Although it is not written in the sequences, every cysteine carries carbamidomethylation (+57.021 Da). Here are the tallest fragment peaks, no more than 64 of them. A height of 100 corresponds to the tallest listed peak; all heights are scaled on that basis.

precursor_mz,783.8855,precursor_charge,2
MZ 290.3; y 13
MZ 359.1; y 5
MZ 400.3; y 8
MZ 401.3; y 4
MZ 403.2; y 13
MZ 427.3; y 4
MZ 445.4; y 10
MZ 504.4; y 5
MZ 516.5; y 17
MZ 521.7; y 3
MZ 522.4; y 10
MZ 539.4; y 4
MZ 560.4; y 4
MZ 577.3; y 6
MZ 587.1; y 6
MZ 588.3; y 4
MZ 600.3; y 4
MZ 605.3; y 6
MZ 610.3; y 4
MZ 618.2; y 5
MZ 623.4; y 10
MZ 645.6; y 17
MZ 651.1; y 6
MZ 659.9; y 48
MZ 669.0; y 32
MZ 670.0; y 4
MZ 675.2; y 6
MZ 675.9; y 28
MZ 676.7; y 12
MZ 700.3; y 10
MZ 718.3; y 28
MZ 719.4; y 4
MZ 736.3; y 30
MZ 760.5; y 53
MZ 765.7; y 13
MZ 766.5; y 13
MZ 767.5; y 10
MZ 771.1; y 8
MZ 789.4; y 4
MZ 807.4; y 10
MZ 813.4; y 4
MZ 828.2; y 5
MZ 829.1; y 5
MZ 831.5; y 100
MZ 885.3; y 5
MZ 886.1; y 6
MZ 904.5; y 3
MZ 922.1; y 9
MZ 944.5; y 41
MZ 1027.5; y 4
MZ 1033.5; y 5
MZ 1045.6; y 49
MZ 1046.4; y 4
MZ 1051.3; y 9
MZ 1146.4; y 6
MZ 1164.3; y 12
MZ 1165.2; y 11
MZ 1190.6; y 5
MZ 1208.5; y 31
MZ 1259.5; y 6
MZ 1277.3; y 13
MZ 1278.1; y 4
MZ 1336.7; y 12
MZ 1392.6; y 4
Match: TEQYTLADELLDR (very strong)
Bond coverage: 11 of 12; Order taken from the database: T1-E2
Peak labels: y2 = 290.3; b3 = 359.1; y3 = 403.2; b4-H2O = 504.4; y4 = 516.5; b4 = 522.4; b5-H2O = 605.3; b5 = 623.4; y5 = 645.6; y11-H2O^2 = 659.9; y11^2 = 669.0; b6-H2O = 718.3; b6 = 736.3; y6 = 760.5; b7-H2O = 789.4; b7 = 807.4; y7-H2O = 813.4; y7 = 831.5; b8-H2O = 904.5; y8 = 944.5; y9-H2O = 1027.5; b9-H2O = 1033.5; y9 = 1045.6; y9 isotope = 1046.4; b9 = 1051.3; b10-H2O = 1146.4; y10-H2O = 1190.6; y10 = 1208.5; y11 = 1336.7; b12 = 1392.6

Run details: Origin (species): Oryza sativa. Experimental condition: material: undifferentiated cultured cells; extract: tryptic digest. For digestion, trypsin was used. The mass spectrometer was LTQ Orbitrap. Fragment tolerance: 0.5 m/z.